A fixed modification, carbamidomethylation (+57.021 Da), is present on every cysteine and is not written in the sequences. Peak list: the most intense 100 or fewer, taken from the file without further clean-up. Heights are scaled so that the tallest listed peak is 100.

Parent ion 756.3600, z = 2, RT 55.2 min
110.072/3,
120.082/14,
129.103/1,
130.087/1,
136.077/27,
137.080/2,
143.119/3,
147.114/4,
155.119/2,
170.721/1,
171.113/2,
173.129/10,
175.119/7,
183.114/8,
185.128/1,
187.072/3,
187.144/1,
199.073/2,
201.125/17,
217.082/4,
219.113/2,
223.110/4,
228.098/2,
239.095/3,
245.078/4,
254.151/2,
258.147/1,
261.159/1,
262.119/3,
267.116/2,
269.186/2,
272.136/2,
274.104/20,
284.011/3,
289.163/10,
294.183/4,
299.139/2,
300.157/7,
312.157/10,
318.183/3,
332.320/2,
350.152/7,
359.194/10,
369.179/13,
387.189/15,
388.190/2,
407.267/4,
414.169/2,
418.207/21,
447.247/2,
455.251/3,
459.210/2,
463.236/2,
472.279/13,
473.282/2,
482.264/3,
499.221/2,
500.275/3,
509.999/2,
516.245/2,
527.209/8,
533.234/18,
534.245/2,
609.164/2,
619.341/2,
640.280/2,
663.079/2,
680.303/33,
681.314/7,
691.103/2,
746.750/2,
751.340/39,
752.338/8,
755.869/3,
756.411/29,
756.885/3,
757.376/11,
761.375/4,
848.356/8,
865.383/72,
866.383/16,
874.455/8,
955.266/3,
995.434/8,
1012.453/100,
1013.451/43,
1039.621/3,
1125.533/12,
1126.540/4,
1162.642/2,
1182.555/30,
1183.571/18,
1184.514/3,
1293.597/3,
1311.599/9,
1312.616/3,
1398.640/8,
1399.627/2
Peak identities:
mz,ion
1012.45,y8
865.38,y7
1013.45,y8 isotope
751.34,y6
680.30,y5
1182.56,y10
418.21,y3
274.10,internal-SEG
533.23,y4
201.13,b2
866.38,y7 isotope
387.19,b4
120.08,Imm-F
369.18,b4-H2O
472.28,a5
1125.53,y9
312.16,b3-H2O
289.16,y2
173.13,a2
359.19,a4
1311.60,y11
183.11,b2-H2O
848.36,y7-NH3
995.43,y8-NH3
752.34,y6 isotope
1398.64,y12
300.16,internal-EGL
175.12,y1
245.08,internal-DE
1126.54,y9 isotope
217.08,internal-SE
143.12,internal-GL-CO
187.07,internal-EG
482.26,b5-H2O
500.28,b5
318.18,internal-GLF
262.12,internal-FN
1293.60,y11-H2O
199.07,internal-SE-H2O
272.14,y2-NH3
219.11,internal-AF
171.11,internal-GL
473.28,a5 isotope
388.19,b4 isotope
261.16,internal-LF
Top hit: LSEGLFNAFDENR (high, 90%)
Formula: C66H98N18O23
Precursor mass error: +0.1 ppm
Bonds covered: 12 of 12
Protein match: Ubiquitin carboxyl-terminal hydrolase 32 (USP32, Q8NFA0)
Protein positions: 232-244
Protein's organism: Homo sapiens
Observed mass: 1510.705 Da

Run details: The sample was prepared from Homo sapiens. Acquired with HCD fragmentation.